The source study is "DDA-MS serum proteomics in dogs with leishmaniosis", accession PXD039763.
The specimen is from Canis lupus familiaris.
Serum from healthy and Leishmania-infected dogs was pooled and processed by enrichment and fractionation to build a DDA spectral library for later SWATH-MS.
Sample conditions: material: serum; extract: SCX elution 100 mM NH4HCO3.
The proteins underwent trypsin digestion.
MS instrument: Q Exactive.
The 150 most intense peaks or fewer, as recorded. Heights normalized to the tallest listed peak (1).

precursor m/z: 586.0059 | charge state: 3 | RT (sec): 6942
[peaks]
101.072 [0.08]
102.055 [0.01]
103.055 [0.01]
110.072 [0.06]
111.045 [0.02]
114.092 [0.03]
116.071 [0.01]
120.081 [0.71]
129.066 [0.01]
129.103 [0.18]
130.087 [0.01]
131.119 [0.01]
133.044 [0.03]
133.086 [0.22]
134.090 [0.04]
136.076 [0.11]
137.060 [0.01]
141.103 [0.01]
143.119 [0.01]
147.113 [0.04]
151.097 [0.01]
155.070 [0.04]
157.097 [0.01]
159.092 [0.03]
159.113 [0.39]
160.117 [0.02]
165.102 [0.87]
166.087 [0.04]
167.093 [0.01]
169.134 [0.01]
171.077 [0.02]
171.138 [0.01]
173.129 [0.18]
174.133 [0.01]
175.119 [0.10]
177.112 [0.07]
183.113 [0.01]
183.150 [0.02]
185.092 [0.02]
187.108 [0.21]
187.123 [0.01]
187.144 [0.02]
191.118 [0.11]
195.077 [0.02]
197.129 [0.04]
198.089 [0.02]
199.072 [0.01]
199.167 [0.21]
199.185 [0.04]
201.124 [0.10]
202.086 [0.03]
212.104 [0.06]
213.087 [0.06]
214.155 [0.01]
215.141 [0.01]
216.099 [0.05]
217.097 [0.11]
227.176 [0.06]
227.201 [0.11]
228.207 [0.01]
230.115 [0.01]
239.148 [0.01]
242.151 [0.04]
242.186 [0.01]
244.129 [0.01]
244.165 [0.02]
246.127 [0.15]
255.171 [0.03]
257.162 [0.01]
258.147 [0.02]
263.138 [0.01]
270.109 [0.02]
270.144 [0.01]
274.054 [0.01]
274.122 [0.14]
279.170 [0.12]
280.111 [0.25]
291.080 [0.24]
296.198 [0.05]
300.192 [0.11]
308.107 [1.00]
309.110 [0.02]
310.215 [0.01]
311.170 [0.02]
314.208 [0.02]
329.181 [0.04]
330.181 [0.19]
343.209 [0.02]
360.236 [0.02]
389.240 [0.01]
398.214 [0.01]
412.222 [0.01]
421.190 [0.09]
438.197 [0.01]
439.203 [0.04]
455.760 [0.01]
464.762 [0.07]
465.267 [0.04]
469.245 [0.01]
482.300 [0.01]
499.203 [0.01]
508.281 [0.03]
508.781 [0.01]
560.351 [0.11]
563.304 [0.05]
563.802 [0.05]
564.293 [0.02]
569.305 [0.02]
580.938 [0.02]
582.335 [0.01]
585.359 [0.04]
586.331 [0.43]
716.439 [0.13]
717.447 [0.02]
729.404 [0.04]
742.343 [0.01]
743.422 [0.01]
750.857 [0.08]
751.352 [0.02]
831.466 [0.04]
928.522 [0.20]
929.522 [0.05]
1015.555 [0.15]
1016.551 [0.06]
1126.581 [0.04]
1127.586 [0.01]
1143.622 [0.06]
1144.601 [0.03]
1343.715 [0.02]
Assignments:
175.119 → y1
360.236 → y2
560.351 → y4
716.439 → y6
831.466 → y7
928.522 → y8
464.762 → y8^2+
1015.555 → y9
508.281 → y9^2+
1143.622 → y10
187.108 → b2
300.192 → b3
343.209 → y2-NH3
455.760 → y8-H2O^2+
1126.581 → y10-NH3
563.304 → y10-H2O^2+
563.802 → y10-NH3^2+
482.300 → b5-H2O
159.113 → a2
258.147 → int. GVT
270.109 → int. PDG
296.198 → int. IIS-H2O
311.170 → int. SIQ-H2O
314.208 → int. IIS
329.181 → int. SIQ
101.072 → Imm-Q
160.117 → a2 iso1
465.267 → y8^2+ iso1
508.781 → y9^2+ iso1
717.447 → y6 iso1
929.522 → y8 iso1
1016.551 → y9 iso1
1127.586 → y10-NH3 iso1
Top candidate: SVIISIQSPDGVTVK(+57.02)R
Posterior probability: 0.90
Lower-ranked matches: none in contention
Mods: carbamidomethylation on K15
Molecular formula: C76H134N22O25
Calculated mass: 1754.9890 Da
Error: +3.9 ppm
From protein: Complement C3 (C3, A0A8C0NYP3)
Precursor neutral mass: 1754.996 Da
Stretches of unproven order: S1-V2, I4-I6, G11-V12, T13-V14